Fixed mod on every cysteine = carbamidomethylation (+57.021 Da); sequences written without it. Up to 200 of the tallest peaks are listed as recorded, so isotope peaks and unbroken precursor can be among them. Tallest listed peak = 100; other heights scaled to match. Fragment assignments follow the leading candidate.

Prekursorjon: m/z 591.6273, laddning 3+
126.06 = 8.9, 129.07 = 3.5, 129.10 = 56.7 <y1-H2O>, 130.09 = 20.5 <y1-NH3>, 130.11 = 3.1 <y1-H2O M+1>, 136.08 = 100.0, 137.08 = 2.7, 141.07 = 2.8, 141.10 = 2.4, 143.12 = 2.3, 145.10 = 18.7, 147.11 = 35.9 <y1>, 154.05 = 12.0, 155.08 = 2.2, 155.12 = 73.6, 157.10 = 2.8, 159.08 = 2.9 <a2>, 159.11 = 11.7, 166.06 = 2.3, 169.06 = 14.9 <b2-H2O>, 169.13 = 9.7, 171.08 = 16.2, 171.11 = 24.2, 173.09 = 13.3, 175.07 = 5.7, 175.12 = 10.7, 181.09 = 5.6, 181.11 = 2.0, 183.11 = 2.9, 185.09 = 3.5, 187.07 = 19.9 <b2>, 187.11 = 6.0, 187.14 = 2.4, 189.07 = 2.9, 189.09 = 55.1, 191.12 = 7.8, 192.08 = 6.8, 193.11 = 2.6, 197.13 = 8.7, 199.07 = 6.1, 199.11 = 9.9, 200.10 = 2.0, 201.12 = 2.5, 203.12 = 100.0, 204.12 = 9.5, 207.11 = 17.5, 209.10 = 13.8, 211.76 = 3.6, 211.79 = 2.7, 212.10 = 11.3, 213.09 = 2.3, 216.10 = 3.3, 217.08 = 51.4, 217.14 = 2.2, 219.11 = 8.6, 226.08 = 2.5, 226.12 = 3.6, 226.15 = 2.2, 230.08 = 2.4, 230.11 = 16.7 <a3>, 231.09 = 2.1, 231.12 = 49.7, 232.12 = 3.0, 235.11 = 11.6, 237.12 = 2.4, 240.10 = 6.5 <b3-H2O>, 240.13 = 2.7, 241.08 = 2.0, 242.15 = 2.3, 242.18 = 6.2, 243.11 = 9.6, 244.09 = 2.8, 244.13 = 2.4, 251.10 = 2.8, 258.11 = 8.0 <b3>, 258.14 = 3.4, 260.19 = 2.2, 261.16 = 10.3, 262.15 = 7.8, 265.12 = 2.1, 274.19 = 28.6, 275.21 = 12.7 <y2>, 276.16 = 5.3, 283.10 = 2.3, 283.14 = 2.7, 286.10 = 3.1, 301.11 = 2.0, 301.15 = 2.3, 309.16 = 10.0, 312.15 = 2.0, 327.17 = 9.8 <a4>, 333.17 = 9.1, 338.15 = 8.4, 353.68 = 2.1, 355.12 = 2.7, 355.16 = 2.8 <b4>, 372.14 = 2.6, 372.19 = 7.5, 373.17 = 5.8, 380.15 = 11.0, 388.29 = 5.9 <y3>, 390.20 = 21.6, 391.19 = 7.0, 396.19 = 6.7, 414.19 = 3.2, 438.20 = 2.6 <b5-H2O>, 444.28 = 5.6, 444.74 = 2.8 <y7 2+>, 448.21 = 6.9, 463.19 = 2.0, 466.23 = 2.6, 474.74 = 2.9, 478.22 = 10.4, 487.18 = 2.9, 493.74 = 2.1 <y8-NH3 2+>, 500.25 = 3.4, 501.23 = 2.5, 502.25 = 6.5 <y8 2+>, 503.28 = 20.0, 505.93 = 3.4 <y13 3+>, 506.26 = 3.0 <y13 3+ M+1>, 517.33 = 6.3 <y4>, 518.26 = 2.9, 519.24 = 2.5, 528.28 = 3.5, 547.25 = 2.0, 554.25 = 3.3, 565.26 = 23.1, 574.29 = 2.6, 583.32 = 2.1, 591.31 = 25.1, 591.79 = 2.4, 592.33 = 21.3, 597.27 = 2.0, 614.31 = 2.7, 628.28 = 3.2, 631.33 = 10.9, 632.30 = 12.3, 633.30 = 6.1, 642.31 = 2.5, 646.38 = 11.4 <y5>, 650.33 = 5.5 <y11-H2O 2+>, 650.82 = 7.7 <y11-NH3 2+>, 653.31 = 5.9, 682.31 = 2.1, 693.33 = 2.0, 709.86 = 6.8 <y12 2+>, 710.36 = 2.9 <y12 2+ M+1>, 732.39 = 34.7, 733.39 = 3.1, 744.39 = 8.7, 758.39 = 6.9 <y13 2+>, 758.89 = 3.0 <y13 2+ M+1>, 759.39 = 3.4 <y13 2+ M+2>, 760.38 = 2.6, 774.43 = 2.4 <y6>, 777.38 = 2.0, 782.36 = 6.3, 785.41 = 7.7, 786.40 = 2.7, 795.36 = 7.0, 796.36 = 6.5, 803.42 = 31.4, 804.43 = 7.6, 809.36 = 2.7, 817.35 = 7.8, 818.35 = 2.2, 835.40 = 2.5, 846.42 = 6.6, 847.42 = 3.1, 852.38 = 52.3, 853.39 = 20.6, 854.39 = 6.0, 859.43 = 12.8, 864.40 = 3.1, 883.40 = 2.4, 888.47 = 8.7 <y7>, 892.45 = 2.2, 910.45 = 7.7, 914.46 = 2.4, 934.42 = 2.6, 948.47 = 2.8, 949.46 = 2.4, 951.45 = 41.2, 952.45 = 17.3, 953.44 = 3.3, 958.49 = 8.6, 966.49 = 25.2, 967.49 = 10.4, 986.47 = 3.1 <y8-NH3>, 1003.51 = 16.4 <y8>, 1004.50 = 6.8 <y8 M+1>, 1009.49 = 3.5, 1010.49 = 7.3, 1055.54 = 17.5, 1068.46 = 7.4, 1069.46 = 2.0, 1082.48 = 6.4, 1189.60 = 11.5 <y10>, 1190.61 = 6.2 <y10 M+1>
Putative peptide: EGAPTQSVDNQEEIKK [90%]
Modified residues: none
Formula: C73H121N21O30
Mass error: +0.7 ppm
Explained intensity: 18%
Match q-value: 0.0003
Neutral mass: 1771.860 Da

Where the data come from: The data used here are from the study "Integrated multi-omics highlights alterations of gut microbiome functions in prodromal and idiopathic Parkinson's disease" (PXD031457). Sample details: organism: human gut metagenome; material: feces. Proteins were digested with trypsin. Note that the instrument was Q Exactive HF.